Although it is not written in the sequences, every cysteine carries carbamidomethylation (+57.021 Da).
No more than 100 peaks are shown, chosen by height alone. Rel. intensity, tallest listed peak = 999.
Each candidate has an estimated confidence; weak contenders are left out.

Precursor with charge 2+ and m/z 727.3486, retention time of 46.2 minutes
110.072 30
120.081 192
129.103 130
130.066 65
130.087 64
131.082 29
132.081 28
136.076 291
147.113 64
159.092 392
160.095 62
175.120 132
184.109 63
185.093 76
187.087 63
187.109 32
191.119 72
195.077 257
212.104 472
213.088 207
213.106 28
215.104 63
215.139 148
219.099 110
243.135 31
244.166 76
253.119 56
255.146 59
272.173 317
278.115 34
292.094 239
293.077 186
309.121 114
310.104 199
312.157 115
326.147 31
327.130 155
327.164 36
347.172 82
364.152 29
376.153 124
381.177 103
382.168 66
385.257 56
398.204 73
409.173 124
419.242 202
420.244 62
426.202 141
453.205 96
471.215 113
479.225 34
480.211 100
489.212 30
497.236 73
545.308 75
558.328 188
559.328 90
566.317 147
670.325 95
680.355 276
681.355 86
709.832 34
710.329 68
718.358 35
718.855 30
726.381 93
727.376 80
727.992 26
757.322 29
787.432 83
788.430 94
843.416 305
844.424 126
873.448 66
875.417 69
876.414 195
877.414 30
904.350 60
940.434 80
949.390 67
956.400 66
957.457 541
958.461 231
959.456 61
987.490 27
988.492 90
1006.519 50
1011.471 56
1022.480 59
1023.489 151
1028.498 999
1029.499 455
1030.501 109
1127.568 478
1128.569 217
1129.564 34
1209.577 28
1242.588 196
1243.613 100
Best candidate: NPDVANYNFFPR - almost certain, 99%
Elemental formula: C67H92N18O19; Theoretical neutral mass: 1452.6786 Da; Bonds covered: 11 of 11; Protein: 72 kDa type IV collagenase (MMP2, P08253); Residues: 104-115; Taxon: Homo sapiens; Measured neutral mass: 1452.683 Da
Marked peaks: Imm-F = 120.081, Imm-Y = 136.076, y(1) = 175.120, a(2) = 184.109, int PD-CO = 185.093, int DV-CO = 187.109, b(2)-NH3 = 195.077, b(2) = 212.104, int PD = 213.088, b(2) M+1 = 213.106, int DV = 215.104, y(2)-NH3 = 255.146, y(2) = 272.173, int NY = 278.115, b(3)-H2O = 309.121, b(3)-NH3 = 310.104, int PDV = 312.157, b(3) = 327.130, a(4) = 398.204, b(4)-NH3 = 409.173, y(3) = 419.242, y(3) M+1 = 420.244, b(4) = 426.202, b(5)-NH3 = 480.211, b(5) = 497.236, y(4) = 566.317, y(11)²⁺ = 670.325, y(5) = 680.355, y(5) M+1 = 681.355, b(7)-NH3 = 757.322, y(6) = 843.416, y(6) M+1 = 844.424, y(7)-NH3 = 940.434, y(7) = 957.457, y(7) M+1 = 958.461, y(8)-NH3 = 1011.471, y(8) = 1028.498, y(8) M+1 = 1029.499, y(8) M+2 = 1030.501, y(9) = 1127.568, y(9) M+1 = 1128.569, y(9) M+2 = 1129.564, y(10) = 1242.588

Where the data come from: Species: Homo sapiens. Fragment ions were generated by HCD.